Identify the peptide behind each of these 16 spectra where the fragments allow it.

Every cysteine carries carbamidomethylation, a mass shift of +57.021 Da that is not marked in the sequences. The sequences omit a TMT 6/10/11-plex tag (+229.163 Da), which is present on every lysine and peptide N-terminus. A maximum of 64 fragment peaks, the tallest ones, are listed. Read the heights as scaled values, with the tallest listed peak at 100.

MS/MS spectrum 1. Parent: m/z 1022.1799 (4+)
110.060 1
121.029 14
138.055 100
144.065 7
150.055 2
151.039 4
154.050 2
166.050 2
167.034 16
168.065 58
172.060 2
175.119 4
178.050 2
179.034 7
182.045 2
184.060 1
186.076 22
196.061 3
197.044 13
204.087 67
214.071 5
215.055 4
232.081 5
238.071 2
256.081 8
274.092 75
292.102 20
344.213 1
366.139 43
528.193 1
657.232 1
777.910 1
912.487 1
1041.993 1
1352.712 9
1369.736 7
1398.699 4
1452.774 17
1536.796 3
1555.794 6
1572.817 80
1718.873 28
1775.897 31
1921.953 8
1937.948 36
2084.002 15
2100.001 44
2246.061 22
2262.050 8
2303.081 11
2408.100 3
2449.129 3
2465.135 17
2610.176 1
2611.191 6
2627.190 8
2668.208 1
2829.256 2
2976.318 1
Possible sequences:
  NN(+2715.96)HTASILDR (confidence 0.90)
Error: -0.8 ppm
Peak labels:
y1 +R	175.119
y8	912.487
b1 +N	344.213
ox HexNAc fragment	138.055
ox HexNAc fragment	144.065
ox HexNAc-2H2O	168.065
ox HexNAc-H2O	186.076
ox HexNAc	204.087
ox NeuAc-H2O	274.092
ox NeuAc	292.102
ox HexHexNAc	366.139
ox Hex2HexNAc	528.193
ox HexHexNAcNeuAc	657.232
Y0	1369.736
Y1	1572.817
Y1+Fuc	1718.873
Y2	1775.897
Y2+Fuc	1921.953
Y3	1937.948
Y4	2100.001
Y5	2262.050

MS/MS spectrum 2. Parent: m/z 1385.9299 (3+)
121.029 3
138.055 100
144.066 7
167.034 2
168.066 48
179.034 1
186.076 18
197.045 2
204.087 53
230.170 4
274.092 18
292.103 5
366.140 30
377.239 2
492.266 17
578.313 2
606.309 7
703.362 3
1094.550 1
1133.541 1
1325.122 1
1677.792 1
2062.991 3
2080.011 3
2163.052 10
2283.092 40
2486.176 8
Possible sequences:
  FDNPPFFQNSTFSFR with an N-glycan of about 2076 Da, composition not settled (confidence 0.90)
Peak labels:
y9	1133.541
b1 +F	377.239
b2 +D	492.266
b3 +N	606.309
b4 +P	703.362
b7 +PFF	1094.550
a3	578.313
ox HexNAc fragment	138.055
ox HexNAc fragment	144.066
ox HexNAc-2H2O	168.066
ox HexNAc-H2O	186.076
ox HexNAc	204.087
ox NeuAc-H2O	274.092
ox NeuAc	292.103
ox HexHexNAc	366.140
Y0	2080.011
Y1	2283.092
Y2	2486.176
whole tag	230.170

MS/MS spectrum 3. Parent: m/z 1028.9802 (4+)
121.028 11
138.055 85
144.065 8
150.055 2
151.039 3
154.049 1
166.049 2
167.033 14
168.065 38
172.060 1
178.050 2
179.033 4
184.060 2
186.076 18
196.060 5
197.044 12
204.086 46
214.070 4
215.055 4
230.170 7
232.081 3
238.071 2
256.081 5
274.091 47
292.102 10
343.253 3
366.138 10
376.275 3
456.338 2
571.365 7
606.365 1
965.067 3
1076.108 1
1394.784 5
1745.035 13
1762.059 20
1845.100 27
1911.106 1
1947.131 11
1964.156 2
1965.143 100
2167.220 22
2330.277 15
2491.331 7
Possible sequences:
  LIDNNKTEK carrying about 2351 Da of N-glycan of unsettled composition (confidence 0.90)
Peak labels:
y1 +K	376.275
y3 +TE	606.365
b1 +L	343.253
b2 +I	456.338
b3 +D	571.365
ox HexNAc fragment	138.055
ox HexNAc fragment	144.065
ox HexNAc-2H2O	168.065
ox HexNAc-H2O	186.076
ox HexNAc	204.086
ox HexHexNAc	366.138
Y0	1762.059
Y1	1965.143
Y3	2330.277
whole tag	230.170

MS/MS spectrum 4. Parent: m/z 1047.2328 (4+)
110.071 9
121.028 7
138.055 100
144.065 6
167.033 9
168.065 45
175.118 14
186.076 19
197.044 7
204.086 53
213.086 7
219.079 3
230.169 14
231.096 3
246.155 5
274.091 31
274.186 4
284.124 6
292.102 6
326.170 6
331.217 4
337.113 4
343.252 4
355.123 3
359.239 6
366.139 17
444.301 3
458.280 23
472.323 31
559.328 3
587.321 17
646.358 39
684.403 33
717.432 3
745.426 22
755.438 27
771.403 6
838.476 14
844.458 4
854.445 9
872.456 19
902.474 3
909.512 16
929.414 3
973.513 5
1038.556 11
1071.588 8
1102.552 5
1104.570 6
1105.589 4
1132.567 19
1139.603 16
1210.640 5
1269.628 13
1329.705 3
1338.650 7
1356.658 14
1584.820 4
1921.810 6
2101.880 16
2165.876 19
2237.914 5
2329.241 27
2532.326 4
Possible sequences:
  TLSDVPSAAPQNLSLEVR plus an N-glycan near 2060 Da; its composition is open (confidence 0.90)
Peak labels:
y1 +R	175.118
y2 +V	274.186
b1 +T	331.217
b2 +L	444.301
b4 +SD	646.358
b5 +V	745.426
b9	1071.588
y9-NH3	1038.556
a5	717.432
ox HexNAc fragment	138.055
ox HexNAc fragment	144.065
ox HexNAc-2H2O	168.065
ox HexNAc-H2O	186.076
ox HexNAc	204.086
ox NeuAc-H2O	274.091
ox NeuAc	292.102
ox HexHexNAc	366.139
Y1	2329.241
Y2	2532.326
whole tag	230.169

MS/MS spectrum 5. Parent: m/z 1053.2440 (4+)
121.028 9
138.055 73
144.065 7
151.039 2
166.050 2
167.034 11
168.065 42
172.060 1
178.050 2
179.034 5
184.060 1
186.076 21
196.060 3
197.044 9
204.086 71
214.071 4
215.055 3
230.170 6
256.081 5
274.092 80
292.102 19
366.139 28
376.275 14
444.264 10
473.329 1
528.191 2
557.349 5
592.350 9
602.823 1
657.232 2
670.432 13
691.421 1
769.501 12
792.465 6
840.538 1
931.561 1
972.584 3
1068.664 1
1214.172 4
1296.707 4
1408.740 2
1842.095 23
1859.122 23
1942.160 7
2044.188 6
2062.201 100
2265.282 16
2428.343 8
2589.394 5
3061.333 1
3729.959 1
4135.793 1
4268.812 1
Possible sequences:
  VDIIVANLTVTDK, glycosylated (about 2351 Da of glycan, composition uncertain) (confidence 0.90)
Peak labels:
y1 +K	376.275
y3 +TD	592.350
y4 +V	691.421
y5 +T	792.465
b2 +VD	444.264
b3 +I	557.349
b4 +I	670.432
b5 +V	769.501
b6 +A	840.538
ox HexNAc fragment	138.055
ox HexNAc fragment	144.065
ox HexNAc-2H2O	168.065
ox HexNAc-H2O	186.076
ox HexNAc	204.086
ox HexHexNAc	366.139
ox Hex2HexNAc	528.191
Y3^2+	1214.172
Y0	1859.122
Y1	2062.201
Y2	2265.282
Y4	2589.394
whole tag	230.170

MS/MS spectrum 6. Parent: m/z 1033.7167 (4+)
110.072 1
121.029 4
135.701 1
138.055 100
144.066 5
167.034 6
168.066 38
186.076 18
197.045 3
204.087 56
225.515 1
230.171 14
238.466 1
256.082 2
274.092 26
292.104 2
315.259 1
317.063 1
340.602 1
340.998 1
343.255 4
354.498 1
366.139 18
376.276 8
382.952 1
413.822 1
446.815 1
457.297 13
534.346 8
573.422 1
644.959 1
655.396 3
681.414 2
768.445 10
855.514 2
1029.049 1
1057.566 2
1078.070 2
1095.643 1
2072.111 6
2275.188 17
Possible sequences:
  LNPTVTYGNDSFSAK with an N-glycan of about 2060 Da, composition not settled (confidence 0.90)
Peak labels:
y1 +K	376.276
y3 +SA	534.346
y4 +F	681.414
y5 +S	768.445
b1 +L	343.255
b2 +N	457.297
b4 +PT	655.396
b6 +VT	855.514
a1	315.259
ox HexNAc fragment	138.055
ox HexNAc fragment	144.066
ox HexNAc-2H2O	168.066
ox HexNAc-H2O	186.076
ox HexNAc	204.087
ox NeuAc-H2O	274.092
ox NeuAc	292.104
ox HexHexNAc	366.139
Y0	2072.111
Y1	2275.188
whole tag	230.171

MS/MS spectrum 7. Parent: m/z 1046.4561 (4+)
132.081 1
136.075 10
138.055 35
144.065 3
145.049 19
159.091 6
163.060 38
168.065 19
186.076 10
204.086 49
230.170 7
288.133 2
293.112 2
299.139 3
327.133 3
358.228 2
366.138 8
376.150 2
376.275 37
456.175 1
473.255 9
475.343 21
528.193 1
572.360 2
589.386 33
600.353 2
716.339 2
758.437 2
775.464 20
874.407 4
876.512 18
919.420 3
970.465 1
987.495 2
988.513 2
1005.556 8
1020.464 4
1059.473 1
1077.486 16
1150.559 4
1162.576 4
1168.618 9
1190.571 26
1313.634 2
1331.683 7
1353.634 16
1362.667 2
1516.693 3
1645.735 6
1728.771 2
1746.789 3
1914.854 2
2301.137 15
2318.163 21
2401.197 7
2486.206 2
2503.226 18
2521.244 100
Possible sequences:
  QDN(+1864.63)ETGIYYETWNVK (confidence 0.90)
Error: -0.5 ppm
Peak labels:
y1 +K	376.275
y2 +V	475.343
y3 +N	589.386
y4 +W	775.464
y5 +T	876.512
y6 +E	1005.556
y7 +Y	1168.618
y8 +Y	1331.683
b1 +Q	358.228
b2 +D	473.255
b4 +NE	716.339
b6 +TG	874.407
b7 +I	987.495
b8 +Y	1150.559
y3-NH3	572.360
y4-NH3	758.437
b7-NH3	970.465
ox HexNAc fragment	138.055
ox HexNAc fragment	144.065
ox HexNAc-2H2O	168.065
ox HexNAc-H2O	186.076
ox HexNAc	204.086
ox HexHexNAc	366.138
ox Hex2HexNAc	528.193
Y2^2+	1362.667
Y0	2318.163
Y1	2521.244
internal-TW	288.133
internal-YE	293.112
internal-YY-CO	299.139
internal-YY	327.133
internal-YYE	456.175
immonium Y	136.075
immonium W	159.091
whole tag	230.170

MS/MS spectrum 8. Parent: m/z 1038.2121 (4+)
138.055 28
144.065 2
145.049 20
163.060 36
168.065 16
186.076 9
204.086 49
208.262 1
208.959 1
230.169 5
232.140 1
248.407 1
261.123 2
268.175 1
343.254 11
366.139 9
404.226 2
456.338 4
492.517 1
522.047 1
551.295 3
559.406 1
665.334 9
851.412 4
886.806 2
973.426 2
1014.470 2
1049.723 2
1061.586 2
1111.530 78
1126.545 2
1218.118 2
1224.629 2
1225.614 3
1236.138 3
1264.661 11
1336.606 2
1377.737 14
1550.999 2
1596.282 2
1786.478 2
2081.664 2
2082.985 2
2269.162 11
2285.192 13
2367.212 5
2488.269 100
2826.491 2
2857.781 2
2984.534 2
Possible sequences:
  LIGN(+1864.63)ESFALPYWNFATGR (confidence 0.90)
Error: +0.2 ppm
Peak labels:
y2 +GR	232.140
y4 +AT	404.226
y5 +F	551.295
y6 +N	665.334
y7 +W	851.412
y8 +Y	1014.470
y9 +P	1111.530
y10 +L	1224.629
b1 +L	343.254
b2 +I	456.338
b8	1061.586
ox HexNAc fragment	138.055
ox HexNAc fragment	144.065
ox HexNAc-2H2O	168.065
ox HexNAc-H2O	186.076
ox HexNAc	204.086
ox HexHexNAc	366.139
Y0	2285.192
Y1	2488.269
internal-PY	261.123
whole tag	230.169

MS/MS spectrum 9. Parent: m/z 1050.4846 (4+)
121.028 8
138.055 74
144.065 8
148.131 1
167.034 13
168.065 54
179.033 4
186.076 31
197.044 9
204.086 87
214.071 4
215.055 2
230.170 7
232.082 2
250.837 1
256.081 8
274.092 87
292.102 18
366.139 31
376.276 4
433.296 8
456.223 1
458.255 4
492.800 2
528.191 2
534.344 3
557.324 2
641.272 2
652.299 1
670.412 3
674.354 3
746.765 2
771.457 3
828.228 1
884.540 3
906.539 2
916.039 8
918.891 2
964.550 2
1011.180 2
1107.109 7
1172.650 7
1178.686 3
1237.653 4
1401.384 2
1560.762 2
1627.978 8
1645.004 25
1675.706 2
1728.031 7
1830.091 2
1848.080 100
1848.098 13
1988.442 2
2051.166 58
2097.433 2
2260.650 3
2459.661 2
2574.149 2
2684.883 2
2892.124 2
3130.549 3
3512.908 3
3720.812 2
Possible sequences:
  NNVITLNITGK with an N-glycan of about 2554 Da, composition not settled (confidence 0.90)
Peak labels:
y1 +K	376.276
y2 +G	433.296
y3 +T	534.344
b2 +NN	458.255
b3 +V	557.324
b4 +I	670.412
b5 +T	771.457
b6 +L	884.540
ox HexNAc fragment	138.055
ox HexNAc fragment	144.065
ox HexNAc-2H2O	168.065
ox HexNAc-H2O	186.076
ox HexNAc	204.086
ox NeuAc-H2O	274.092
ox NeuAc	292.102
ox HexHexNAc	366.139
ox Hex2HexNAc	528.191
Y3^2+	1107.109
Y0	1645.004
Y1	1848.080
Y2	2051.166
whole tag	230.170

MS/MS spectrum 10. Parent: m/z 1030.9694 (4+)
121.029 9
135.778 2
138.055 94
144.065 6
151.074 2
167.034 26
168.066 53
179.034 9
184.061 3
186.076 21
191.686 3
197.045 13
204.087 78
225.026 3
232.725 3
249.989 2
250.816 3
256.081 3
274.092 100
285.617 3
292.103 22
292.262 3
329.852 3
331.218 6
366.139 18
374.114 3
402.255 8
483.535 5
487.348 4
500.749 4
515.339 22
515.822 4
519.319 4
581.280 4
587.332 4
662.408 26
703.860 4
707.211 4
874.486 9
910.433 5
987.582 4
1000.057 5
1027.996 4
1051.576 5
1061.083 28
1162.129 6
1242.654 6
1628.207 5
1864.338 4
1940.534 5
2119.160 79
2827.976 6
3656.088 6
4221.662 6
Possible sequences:
  TALFPDLLAQGN(+2204.77)ASLR (confidence 0.90)
Error: +0.7 ppm
Peak labels:
b1 +T	331.218
b2 +A	402.255
b3 +L	515.339
b4 +F	662.408
b6 +PD	874.486
a3	487.348
ox HexNAc fragment	138.055
ox HexNAc fragment	144.065
ox HexNAc-2H2O	168.066
ox HexNAc-H2O	186.076
ox HexNAc	204.087
ox NeuAc-H2O	274.092
ox NeuAc	292.103
ox HexHexNAc	366.139
Y3^2+	1242.654
Y1	2119.160

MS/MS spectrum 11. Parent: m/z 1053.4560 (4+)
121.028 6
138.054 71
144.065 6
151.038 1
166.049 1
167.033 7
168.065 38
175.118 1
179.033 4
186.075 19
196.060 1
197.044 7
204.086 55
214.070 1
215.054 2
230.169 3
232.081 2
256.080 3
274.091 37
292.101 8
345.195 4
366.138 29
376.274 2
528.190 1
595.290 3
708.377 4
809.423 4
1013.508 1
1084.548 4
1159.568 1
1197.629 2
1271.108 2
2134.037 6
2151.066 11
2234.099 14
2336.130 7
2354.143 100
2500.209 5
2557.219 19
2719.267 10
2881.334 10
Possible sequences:
  DYSLTFGAIN(+2059.73)QTWSYR (confidence 0.90)
Error: -0.9 ppm
Peak labels:
y1 +R	175.118
b1 +D	345.195
b3 +YS	595.290
b4 +L	708.377
b5 +T	809.423
b7 +FG	1013.508
b8 +A	1084.548
b9 +I	1197.629
ox HexNAc fragment	138.054
ox HexNAc fragment	144.065
ox HexNAc-2H2O	168.065
ox HexNAc-H2O	186.075
ox HexNAc	204.086
ox NeuAc-H2O	274.091
ox NeuAc	292.101
ox HexHexNAc	366.138
ox Hex2HexNAc	528.190
Y0	2151.066
Y1	2354.143
Y1+Fuc	2500.209
Y2	2557.219
Y3	2719.267
Y4	2881.334
whole tag	230.169

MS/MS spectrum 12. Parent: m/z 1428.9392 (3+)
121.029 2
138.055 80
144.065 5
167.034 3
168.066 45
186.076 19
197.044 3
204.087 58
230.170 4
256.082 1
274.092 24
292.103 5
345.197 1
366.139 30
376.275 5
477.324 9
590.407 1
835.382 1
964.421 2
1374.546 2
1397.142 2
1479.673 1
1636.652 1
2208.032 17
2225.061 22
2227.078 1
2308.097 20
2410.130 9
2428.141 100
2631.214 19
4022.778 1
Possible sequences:
  DTCTQECSYFNITK carrying about 2060 Da of N-glycan of unsettled composition (confidence 0.90)
Peak labels:
y1 +K	376.275
y2 +T	477.324
y3 +I	590.407
b1 +D	345.197
b5	835.382
b6 +E	964.421
b9 +CSY	1374.546
ox HexNAc fragment	138.055
ox HexNAc fragment	144.065
ox HexNAc-2H2O	168.066
ox HexNAc-H2O	186.076
ox HexNAc	204.087
ox NeuAc-H2O	274.092
ox NeuAc	292.103
ox HexHexNAc	366.139
Y3^2+	1397.142
Y0	2225.061
Y1	2428.141
Y2	2631.214
whole tag	230.170

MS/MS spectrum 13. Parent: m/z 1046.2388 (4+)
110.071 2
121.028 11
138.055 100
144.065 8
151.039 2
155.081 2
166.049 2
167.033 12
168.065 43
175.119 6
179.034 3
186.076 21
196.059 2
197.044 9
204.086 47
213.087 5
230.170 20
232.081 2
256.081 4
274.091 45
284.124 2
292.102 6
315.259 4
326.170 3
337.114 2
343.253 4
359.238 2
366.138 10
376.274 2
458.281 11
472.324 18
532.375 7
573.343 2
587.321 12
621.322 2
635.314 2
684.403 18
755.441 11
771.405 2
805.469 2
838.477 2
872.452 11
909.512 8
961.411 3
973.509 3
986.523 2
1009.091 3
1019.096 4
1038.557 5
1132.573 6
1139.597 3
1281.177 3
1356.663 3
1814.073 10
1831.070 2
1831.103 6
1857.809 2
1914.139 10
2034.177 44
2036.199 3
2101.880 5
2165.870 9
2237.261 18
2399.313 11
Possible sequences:
  IETILLNGTDRK plus an N-glycan near 2351 Da; its composition is open (confidence 0.90)
Peak labels:
y1 +K	376.274
y2 +R	532.375
y5 +GTD	805.469
b1 +I	343.253
b3 +ET	573.343
a1	315.259
ox HexNAc fragment	138.055
ox HexNAc fragment	144.065
ox HexNAc-2H2O	168.065
ox HexNAc-H2O	186.076
ox HexNAc	204.086
ox HexHexNAc	366.138
Y4^2+	1281.177
Y0	1831.103
Y1	2034.177
Y2	2237.261
Y3	2399.313
whole tag	230.170

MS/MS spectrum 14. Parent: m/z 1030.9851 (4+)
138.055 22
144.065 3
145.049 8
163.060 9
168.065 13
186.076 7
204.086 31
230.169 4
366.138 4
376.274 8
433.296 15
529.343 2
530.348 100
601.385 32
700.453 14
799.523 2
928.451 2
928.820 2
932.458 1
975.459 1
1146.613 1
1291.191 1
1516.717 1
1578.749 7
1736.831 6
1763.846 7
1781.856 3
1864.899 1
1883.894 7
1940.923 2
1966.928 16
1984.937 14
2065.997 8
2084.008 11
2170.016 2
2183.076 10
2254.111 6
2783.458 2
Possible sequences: unidentified

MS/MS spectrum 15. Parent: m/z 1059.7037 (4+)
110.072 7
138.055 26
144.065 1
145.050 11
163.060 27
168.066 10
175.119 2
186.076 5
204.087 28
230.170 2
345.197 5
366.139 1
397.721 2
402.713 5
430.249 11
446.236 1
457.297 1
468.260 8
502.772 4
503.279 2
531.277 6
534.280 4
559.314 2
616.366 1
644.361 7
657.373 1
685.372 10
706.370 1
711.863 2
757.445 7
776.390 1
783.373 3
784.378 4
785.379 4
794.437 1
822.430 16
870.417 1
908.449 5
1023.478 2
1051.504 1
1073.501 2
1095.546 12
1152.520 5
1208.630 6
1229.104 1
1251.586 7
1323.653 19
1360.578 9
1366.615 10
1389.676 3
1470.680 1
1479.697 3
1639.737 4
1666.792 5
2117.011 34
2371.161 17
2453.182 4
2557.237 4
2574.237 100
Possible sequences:
  AEPGTHLCIDVEDAMN(+1864.63)ITR (confidence 0.90)
Error: +0.1 ppm
Peak labels:
y1 +R	175.119
b2 +AE	430.249
b5 +PGT	685.372
b6 +H	822.430
b7^2+ +L	468.260
b8 +C	1095.546
b9 +I	1208.630
b10 +D	1323.653
b11^2+ +V	711.863
b12^2+ +E	776.390
b13 +D	1666.792
b6-H2O^2+	402.713
a5	657.373
a6	794.437
ox HexNAc fragment	138.055
ox HexNAc fragment	144.065
ox HexNAc-2H2O	168.066
ox HexNAc-H2O	186.076
ox HexNAc	204.087
ox HexHexNAc	366.139
Y0	2371.161
Y1	2574.237
immonium H	110.072
whole tag	230.170

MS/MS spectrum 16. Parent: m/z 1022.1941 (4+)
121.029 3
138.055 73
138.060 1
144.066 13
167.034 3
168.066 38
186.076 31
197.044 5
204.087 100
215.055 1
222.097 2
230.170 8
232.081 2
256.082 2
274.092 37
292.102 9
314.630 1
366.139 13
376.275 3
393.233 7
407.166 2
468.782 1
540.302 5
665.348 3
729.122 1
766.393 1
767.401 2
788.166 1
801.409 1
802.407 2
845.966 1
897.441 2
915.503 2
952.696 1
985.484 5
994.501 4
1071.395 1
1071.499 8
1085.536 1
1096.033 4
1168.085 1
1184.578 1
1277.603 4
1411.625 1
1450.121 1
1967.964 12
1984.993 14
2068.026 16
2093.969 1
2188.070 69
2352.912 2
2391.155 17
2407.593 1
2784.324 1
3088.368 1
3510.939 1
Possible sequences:
  YFFNLSSMTCEK plus an N-glycan near 2101 Da; its composition is open (confidence 0.90)
Peak labels:
y1 +K	376.275
y3 +CE	665.348
y4 +T	766.393
y5 +M	897.441
y7 +SS	1071.499
y8 +L	1184.578
b1 +Y	393.233
b2 +F	540.302
b4 +FN	801.409
ox HexNAc fragment	138.055
ox HexNAc fragment	144.066
ox HexNAc-2H2O	168.066
ox HexNAc-H2O	186.076
ox HexNAc	204.087
ox NeuAc-H2O	274.092
ox NeuAc	292.102
ox HexHexNAc	366.139
Y0	1984.993
Y1	2188.070
Y2	2391.155
whole tag	230.170

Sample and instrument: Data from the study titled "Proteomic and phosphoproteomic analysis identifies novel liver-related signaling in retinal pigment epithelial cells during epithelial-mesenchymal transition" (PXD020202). Sample origin: Homo sapiens. The protease here was trypsin. Spectra from Q Exactive. Processing: isotope clusters collapsed and converted to charge 1; other peaks left as measured.